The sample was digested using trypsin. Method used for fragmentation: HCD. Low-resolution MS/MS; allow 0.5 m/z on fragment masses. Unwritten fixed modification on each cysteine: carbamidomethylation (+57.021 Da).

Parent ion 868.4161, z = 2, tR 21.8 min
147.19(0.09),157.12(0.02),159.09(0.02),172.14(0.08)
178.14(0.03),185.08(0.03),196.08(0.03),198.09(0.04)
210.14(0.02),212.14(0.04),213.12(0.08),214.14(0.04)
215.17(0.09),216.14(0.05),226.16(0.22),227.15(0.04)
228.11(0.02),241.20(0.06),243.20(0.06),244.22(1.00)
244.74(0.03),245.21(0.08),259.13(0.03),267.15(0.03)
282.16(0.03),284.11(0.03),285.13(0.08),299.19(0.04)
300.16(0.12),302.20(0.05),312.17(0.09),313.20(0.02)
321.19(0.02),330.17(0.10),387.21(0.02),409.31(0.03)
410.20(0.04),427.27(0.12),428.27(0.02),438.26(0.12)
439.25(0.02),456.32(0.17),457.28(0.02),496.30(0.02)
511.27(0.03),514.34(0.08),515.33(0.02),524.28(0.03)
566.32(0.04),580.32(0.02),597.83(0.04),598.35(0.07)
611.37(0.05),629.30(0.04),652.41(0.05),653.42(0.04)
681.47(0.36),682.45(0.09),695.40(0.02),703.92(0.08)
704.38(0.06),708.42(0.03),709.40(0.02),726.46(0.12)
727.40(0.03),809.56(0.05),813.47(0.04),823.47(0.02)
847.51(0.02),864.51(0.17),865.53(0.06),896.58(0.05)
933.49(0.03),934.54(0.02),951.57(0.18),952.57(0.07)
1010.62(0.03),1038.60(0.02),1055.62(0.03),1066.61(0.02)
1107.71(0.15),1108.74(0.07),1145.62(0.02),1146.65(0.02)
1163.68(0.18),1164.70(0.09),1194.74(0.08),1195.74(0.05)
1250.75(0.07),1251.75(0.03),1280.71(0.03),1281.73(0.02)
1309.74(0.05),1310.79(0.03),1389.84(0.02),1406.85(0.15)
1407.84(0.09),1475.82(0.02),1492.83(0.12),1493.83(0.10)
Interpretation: GGGASPDSPNSKPQPDPK
Confidence in the match: 99%
Not ruled out: none found
Modified residues: none
Formula: C72H114N22O28
Theoretical neutral mass: 1734.8173 Da
Cleavages seen: 13 of 17
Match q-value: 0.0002
Precursor neutral mass: 1734.818 Da
Assignments: 147.19: y1, 172.14: b3, 215.17: a4, 226.16: y2-H2O or b4-NH3, 243.20: b4, 244.22: y2, 302.20: a5, 312.17: b5-H2O, 330.17: b5, 409.31: b6-H2O, 427.27: b6, 428.27: b6+i, 438.26: y4-H2O, 456.32: y4, 457.28: y4+i, 514.34: a7, 524.28: b7-H2O, 566.32: y5-H2O, 611.37: b8-H2O, 629.30: b8, 681.47: y6, 682.45: y6+i, 703.92: y13^2, 708.42: b9-H2O, 726.46: b9, 727.40: b9+i, 809.56: y7, 823.47: b10-NH3, 896.58: y8, 1010.62: y9, 1038.60: b12-NH3, 1055.62: b12, 1107.71: y10, 1108.74: y10+i, 1194.74: y11, 1195.74: y11+i, 1280.71: b14, 1281.73: b14+i, 1309.74: y12, 1310.79: y12+i, 1389.84: y13-NH3, 1406.85: y13, 1407.84: y13+i, 1492.83: b16, 1493.83: y14